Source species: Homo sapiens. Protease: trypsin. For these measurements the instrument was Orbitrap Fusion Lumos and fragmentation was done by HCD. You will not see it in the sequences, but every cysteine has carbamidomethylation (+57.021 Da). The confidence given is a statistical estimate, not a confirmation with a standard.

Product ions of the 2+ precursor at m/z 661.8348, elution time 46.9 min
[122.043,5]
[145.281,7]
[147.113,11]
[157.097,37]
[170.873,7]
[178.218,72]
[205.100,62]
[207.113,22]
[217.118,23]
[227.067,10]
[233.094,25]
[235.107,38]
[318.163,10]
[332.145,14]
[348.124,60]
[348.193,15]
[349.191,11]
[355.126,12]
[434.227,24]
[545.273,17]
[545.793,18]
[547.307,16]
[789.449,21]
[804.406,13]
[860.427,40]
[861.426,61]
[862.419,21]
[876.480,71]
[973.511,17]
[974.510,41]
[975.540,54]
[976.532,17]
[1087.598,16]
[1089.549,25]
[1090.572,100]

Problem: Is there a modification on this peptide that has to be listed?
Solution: Yes - a diglycine remnant of ubiquitin on K6.

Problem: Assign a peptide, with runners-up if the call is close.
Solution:
1. TMDVSK(+114.04)LSAEK | confident, 99%

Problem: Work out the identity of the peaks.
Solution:
- 147.11: y(1)
- 205.10: a(2)
- 233.09: b(2)
- 348.12: b(3)
- 434.23: y(4)
- 545.79: y(9)++
- 547.31: y(5)
- 789.45: y(6)
- 876.48: y(7)
- 975.54: y(8)
- 1090.57: y(9)